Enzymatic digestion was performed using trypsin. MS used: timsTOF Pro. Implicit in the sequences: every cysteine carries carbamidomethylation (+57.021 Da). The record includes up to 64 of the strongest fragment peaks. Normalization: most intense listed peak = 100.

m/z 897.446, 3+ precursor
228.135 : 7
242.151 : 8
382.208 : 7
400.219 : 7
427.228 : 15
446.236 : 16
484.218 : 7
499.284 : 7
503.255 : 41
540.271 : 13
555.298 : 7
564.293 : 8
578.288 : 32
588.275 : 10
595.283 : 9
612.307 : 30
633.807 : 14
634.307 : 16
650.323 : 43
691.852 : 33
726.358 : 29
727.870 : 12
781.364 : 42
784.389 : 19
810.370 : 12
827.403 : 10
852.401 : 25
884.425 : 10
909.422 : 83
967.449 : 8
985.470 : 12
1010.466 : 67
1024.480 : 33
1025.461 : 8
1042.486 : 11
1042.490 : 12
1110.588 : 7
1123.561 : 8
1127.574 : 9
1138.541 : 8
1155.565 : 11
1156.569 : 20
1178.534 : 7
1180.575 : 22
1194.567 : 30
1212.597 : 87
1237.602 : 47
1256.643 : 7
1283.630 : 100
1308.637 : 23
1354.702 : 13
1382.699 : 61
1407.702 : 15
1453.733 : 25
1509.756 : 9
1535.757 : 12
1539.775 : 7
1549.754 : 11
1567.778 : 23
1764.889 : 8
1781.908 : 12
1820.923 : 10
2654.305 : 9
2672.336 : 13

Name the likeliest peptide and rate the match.
IQANNANTGTGIGAVAGGLTGAMFGGGNAK - high

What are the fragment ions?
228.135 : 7 [GIG internal]
242.151 : 8 [b2]
382.208 : 7 [?]
400.219 : 7 [?]
427.228 : 15 [b4]
446.236 : 16 [y5]
484.218 : 7 [?]
499.284 : 7 [?]
503.255 : 41 [y6]
540.271 : 13 [?]
555.298 : 7 [?]
564.293 : 8 [?]
578.288 : 32 [?]
588.275 : 10 [?]
595.283 : 9 [b6-NH3]
612.307 : 30 [b6]
633.807 : 14 [?]
634.307 : 16 [?]
650.323 : 43 [y7]
691.852 : 33 [?]
726.358 : 29 [b7]
727.870 : 12 [?]
781.364 : 42 [y8]
784.389 : 19 [?]
810.370 : 12 [b8-NH3]
827.403 : 10 [b8]
852.401 : 25 [y9]
884.425 : 10 [b9]
909.422 : 83 [y10]
967.449 : 8 [b10-H2O]
985.470 : 12 [b10]
1010.466 : 67 [y11]
1024.480 : 33 [b11-H2O]
1025.461 : 8 [b11-NH3]
1042.486 : 11 [?]
1042.490 : 12 [b11]
1110.588 : 7 [?]
1123.561 : 8 [y12]
1127.574 : 9 [a12]
1138.541 : 8 [b12-NH3]
1155.565 : 11 [b12]
1156.569 : 20 [?]
1178.534 : 7 [?]
1180.575 : 22 [y13]
1194.567 : 30 [b13-H2O]
1212.597 : 87 [b13]
1237.602 : 47 [y14]
1256.643 : 7 [?]
1283.630 : 100 [b14]
1308.637 : 23 [y15]
1354.702 : 13 [a15]
1382.699 : 61 [b15]
1407.702 : 15 [y16]
1453.733 : 25 [b16]
1509.756 : 9 [?]
1535.757 : 12 [y18]
1539.775 : 7 [a18]
1549.754 : 11 [b18-H2O]
1567.778 : 23 [b18]
1764.889 : 8 [b20-NH3]
1781.908 : 12 [b20]
1820.923 : 10 [b21-H2O]
2654.305 : 9 [?]
2672.336 : 13 [?]

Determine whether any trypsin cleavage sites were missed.
None.

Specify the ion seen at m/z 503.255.
The ion at m/z 503.255 is y6, corresponding to the last 6 residues (GGGNAK), charge 1+.